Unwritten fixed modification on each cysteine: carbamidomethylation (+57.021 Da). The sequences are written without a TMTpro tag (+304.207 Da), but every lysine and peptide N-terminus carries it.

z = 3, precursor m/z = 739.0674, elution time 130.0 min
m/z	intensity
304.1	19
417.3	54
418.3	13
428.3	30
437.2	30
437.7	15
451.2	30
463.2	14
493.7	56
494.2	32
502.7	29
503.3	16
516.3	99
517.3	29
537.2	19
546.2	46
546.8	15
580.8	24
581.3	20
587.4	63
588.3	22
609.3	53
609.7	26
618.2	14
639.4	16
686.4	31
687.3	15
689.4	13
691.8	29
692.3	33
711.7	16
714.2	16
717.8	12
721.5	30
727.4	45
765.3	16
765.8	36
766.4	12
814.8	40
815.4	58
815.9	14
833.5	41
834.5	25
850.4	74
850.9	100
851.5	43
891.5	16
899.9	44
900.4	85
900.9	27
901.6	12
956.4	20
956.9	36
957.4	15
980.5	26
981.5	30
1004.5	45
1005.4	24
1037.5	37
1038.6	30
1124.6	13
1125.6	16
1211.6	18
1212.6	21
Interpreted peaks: y2 at 304.1; y3 at 417.3; y4 at 516.3; y5 at 587.4; y6 at 686.4; y7 at 833.5; y8 at 980.5; y9 at 1037.5; y10 at 1124.6; y11 at 1211.6; b2 at 463.2; b4 at 689.4; b6 at 891.5; b7 at 1004.5; b10(2+) at 618.2; b11(2+) at 692.3; b12(2+) at 765.8; b13(2+) at 815.4; b14(2+) at 850.9; b15(2+) at 900.4; b16(2+) at 956.9; b9-H2O(2+) at 580.8; b10-H2O(2+) at 609.3; y3 13C at 418.3; y4 13C at 517.3; y5 13C at 588.3; y6 13C at 687.3; y7 13C at 834.5; b7 13C at 1005.4; y9 13C at 1038.6
Best match: ASPETTLSSGFFVAVIER
ID confidence: 99%
Close rivals: none found
Monoisotopic mass: 2214.1857 Da; Mass error: -2.4 ppm; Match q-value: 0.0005; Protein's organism: Homo sapiens; Observed mass: 2214.180 Da; Residues whose order the peaks leave open: A1-S2, P3-E4, E17-R18

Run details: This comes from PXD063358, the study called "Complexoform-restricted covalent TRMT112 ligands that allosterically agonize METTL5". The specimen is from Homo sapiens. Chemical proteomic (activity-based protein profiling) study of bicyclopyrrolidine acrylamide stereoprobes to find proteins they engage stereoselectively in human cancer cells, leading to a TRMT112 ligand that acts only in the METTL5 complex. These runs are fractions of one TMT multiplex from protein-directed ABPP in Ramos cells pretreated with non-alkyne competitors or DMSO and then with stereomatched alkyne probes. Recorded for this sample: strain: Ramos; material: cells; extract: streptavidin enrichment of probe-labelled proteins (protein-directed ABPP); method: TMT multiplex, MS3, Orbitrap; multiplexed conditions: DMSO or competitors FWG-1A, FWG-1B, FWG-2A, FWG-2B (50 µM, 3 h) followed by alkyne probes FWG-3A, FWG-3B, FWG-4A, FWG-4B (10 µM, 1 h); fraction: 08. The proteins were cleaved with trypsin. Fragmentation was carried out by CID. Fragment masses are of low resolution, good to about 0.5 m/z.